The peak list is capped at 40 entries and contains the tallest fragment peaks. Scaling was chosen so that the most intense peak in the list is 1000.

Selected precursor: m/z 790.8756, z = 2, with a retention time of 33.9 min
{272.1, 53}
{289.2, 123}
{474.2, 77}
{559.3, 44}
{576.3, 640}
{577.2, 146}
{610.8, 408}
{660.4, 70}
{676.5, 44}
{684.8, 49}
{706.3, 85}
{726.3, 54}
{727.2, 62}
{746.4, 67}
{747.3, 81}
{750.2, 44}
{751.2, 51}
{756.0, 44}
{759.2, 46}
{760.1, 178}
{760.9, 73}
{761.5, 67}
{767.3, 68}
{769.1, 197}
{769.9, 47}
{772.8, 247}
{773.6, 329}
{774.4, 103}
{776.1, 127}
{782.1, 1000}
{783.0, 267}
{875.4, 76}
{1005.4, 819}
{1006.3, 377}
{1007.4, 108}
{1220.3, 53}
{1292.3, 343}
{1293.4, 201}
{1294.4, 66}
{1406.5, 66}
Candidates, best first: none found
Neutral mass: 1579.737 Da

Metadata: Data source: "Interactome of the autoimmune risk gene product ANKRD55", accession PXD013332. Source species: Homo sapiens. The proteins had been digested by trypsin. Fragmentation used: CID. Low-resolution MS/MS; allow 0.5 m/z on fragment masses.